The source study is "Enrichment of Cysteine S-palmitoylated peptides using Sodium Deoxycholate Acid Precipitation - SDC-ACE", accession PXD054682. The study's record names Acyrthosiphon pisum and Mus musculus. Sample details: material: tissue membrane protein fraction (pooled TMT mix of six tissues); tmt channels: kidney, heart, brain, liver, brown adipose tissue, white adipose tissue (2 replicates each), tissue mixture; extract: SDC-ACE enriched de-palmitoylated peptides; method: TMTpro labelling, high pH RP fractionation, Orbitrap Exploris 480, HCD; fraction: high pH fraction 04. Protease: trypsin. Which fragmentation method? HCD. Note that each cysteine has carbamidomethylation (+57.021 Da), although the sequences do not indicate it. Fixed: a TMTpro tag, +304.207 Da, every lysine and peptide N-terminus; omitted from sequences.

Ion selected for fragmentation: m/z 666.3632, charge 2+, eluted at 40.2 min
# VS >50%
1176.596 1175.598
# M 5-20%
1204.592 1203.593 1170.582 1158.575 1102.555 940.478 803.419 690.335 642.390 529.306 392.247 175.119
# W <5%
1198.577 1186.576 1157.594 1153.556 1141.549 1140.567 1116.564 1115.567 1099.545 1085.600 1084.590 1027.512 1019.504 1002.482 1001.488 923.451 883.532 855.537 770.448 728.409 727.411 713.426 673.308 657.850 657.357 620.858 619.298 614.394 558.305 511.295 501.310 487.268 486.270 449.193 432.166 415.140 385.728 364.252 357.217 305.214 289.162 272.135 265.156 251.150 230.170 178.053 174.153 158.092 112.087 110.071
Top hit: SHIAGLCNR
How sure: 0.99
PTMs: only the fixed ones | Elemental formula: C49[13C]7H95N17[15N]2O16S | Theoretical neutral mass: 1330.7100 Da | Error: +1.4 ppm | Explained intensity: 28% | Backbone bonds with an ion: 8 of 8 | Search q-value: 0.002 | Source protein: Sodium/potassium-transporting ATPase subunit alpha-3 (Atp1a3, Q6PIC6) | Neutral mass: 1330.712 Da | Order not fixed by the main ion series: none
Annotation: {"110.07": "Imm-H", "112.09": "Imm-R-NH3", "158.09": "y1-NH3", "175.12": "y1", "272.14": "y2-NH3", "289.16": "y2", "305.21": "intact tag", "357.22": "b4++", "364.25": "a1", "385.73": "b5++", "392.25": "b1", "432.17": "y3-NH3", "449.19": "y3", "501.31": "a2", "511.30": "b2-H2O", "529.31": "b2", "614.39": "a3", "619.30": "y5", "642.39": "b3", "657.36": "precursor-H2O++", "657.85": "precursor-NH3++", "673.31": "y6-NH3", "690.34": "y6", "713.43": "b4", "770.45": "b5", "803.42": "y7", "855.54": "a6", "883.53": "b6", "923.45": "y8-NH3", "940.48": "y8"}